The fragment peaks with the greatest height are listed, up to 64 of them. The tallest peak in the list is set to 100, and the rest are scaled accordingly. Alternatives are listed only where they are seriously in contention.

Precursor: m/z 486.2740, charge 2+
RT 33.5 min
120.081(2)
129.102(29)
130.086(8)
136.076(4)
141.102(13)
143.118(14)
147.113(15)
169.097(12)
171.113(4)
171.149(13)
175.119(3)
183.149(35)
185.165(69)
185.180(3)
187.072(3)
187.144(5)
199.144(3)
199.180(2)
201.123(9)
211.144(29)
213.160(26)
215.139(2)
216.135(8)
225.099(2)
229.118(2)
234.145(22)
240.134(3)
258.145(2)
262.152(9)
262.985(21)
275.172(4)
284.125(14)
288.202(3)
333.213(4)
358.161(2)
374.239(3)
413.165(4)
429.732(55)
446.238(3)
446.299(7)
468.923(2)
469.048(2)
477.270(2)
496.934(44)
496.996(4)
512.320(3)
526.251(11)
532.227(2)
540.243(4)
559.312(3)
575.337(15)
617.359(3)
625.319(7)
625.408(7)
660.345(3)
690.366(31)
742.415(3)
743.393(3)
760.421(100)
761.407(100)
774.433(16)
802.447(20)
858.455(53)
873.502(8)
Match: LPADELVSK
Assignment confidence: very high
Monoisotopic mass: 970.5335 Da
Mass error: -0.1 ppm
Intensity explained: 63%
Backbone bonds with an ion: 8 of 8
Source protein: Clustered mitochondria protein homolog (CLUH, O75153)
Residues: 859-867
Organism: Homo sapiens
Residues whose order the peaks leave open: none
Fragment annotation:
129.102	y1-18
130.086	y1-17
141.102	internal PA-28
147.113	y1
169.097	internal PA
183.149	a2
185.165	internal LV-28
187.072	internal AD
211.144	b2
213.160	internal LV
215.139	y4-17^2+
216.135	y2-18
234.145	y2
284.125	internal PAD
333.213	y3
358.161	internal DEL
413.165	internal PADE
429.732	y8^2+
446.299	y4
477.270	precursor-18^2+
526.251	b5
575.337	y5
625.319	internal PADELV
690.366	y6
743.393	y7-18
761.407	y7
858.455	y8

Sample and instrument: Species of origin: Homo sapiens. Spectra were acquired by HCD fragmentation.